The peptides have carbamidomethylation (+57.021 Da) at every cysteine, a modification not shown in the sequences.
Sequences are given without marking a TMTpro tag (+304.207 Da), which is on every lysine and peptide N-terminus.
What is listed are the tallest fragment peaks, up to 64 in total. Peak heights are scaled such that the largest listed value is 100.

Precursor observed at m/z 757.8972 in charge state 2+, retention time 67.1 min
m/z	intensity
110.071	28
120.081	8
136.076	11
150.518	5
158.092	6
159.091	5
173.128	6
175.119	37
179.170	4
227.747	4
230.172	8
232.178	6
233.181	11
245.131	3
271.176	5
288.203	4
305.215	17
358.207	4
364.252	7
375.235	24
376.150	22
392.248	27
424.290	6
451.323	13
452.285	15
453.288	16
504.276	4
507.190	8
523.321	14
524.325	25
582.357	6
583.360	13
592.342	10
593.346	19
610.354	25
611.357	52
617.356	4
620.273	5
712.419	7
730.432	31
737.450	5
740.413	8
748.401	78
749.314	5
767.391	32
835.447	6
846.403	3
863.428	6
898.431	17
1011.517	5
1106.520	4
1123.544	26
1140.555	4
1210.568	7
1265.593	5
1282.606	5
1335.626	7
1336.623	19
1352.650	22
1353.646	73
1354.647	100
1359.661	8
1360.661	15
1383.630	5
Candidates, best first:
1. SPYDMLESIR (0.99)
Mods: only the fixed ones
Formula: C60[13C]7H108N14[15N]2O21S
Calculated mass: 1513.7771 Da
Error: +1.8 ppm
Explained intensity: 37%
Backbone bonds with an ion: 8 of 9
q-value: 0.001
Order taken from the database: P2-Y3
Explained peaks:
y(1): 175.119
y(2): 288.203
y(3): 375.235
y(4): 504.276
y(5): 617.356
y(6): 748.401
y(7): 863.428
y(9): 1123.544
b(1): 392.248
b(4): 767.391
b(5): 898.431
b(6): 1011.517
b(7): 1140.555
y(1)-NH3: 158.092
y(2)-NH3: 271.176
y(3)-NH3: 358.207
y(7)-NH3: 846.403
y(9)-NH3: 1106.520
a(1): 364.252
internal PYD: 376.150
internal PYDM: 507.190
internal PYDML: 620.273
internal PYDMLE: 749.314
Y immonium: 136.076
intact tag: 305.215

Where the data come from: The sample material stems from Homo sapiens. Experimental condition: material: cells. The enzyme used for digestion was trypsin. Ion dissociation was performed by HCD.